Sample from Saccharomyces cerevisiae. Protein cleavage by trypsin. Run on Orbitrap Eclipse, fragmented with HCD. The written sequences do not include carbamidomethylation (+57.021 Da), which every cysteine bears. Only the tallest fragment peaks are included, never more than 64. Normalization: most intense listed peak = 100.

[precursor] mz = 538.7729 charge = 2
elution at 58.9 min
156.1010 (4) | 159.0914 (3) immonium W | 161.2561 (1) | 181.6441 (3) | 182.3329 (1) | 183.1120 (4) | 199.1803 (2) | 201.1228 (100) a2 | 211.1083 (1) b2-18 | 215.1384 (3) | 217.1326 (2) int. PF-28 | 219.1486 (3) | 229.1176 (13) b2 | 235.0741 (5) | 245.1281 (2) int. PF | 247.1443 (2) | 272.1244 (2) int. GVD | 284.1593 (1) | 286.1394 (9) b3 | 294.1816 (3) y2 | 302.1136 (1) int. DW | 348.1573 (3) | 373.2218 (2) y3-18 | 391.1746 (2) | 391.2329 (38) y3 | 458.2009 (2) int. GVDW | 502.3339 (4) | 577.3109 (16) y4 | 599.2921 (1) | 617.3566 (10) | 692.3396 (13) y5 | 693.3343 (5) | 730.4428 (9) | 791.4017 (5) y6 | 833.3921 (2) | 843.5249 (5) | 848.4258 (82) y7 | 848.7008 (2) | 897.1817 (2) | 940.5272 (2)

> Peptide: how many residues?
It contains 9 residues.

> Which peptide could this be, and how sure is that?
DIGVDWPFK
Certainty: 99%
Could also be: none

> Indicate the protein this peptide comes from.
Vacuolar transporter chaperone complex subunit 4 (VTC4, P47075), residues 402 to 410.